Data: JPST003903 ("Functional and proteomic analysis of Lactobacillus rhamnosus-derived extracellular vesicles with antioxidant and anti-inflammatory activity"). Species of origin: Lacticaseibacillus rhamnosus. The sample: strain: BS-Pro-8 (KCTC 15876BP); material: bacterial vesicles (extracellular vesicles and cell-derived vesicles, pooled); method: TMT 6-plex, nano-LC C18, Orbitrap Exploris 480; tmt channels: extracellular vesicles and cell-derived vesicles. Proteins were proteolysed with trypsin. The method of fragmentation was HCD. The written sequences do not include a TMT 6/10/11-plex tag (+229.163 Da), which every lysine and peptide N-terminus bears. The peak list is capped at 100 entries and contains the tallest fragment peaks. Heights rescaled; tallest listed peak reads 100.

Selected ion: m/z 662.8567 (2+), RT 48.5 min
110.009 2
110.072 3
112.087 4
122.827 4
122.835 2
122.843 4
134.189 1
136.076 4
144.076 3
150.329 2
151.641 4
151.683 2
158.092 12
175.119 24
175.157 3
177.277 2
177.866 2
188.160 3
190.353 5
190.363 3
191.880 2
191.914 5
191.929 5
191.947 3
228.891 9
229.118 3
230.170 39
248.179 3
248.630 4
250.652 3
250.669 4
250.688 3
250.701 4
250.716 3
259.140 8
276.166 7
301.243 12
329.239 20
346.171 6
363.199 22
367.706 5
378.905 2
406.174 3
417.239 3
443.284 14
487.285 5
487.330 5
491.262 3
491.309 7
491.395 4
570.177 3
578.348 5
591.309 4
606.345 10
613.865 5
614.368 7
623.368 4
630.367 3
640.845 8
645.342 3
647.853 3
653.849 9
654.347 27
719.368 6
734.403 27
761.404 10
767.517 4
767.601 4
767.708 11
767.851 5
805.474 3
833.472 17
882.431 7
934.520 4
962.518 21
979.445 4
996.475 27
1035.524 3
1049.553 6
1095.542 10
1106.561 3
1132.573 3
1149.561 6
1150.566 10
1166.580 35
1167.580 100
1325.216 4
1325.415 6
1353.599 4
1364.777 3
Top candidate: VNYQVESTR
How sure: almost certain, 99%
Molecular formula: C54[13C]4H94N15[15N]O19 | Mass error: +0.2 ppm | Intensity explained: 48% | Protein match: DNA-directed RNA polymerase subunit alpha (rpoA, A0A0E3CQ94) | Residues: 174-182 | Measured neutral mass: 1323.699 Da
Peak assignments:
m/z 112.087: immonium R-NH3
m/z 136.076: immonium Y
m/z 158.092: y1-NH3
m/z 175.119: y1
m/z 229.118: internal-VE
m/z 230.170: cleaved tag
m/z 259.140: y2-NH3
m/z 276.166: y2
m/z 301.243: a1
m/z 329.239: b1
m/z 346.171: y3-NH3
m/z 363.199: y3
m/z 406.174: internal-NYQ
m/z 443.284: b2
m/z 578.348: a3
m/z 591.309: y5
m/z 606.345: b3
m/z 653.849: p-H2O 2+
m/z 654.347: p-NH3 2+
m/z 719.368: y6
m/z 734.403: b4
m/z 805.474: a5
m/z 833.472: b5
m/z 882.431: y7
m/z 934.520: a6
m/z 962.518: b6
m/z 979.445: y8-NH3
m/z 996.475: y8
m/z 1049.553: b7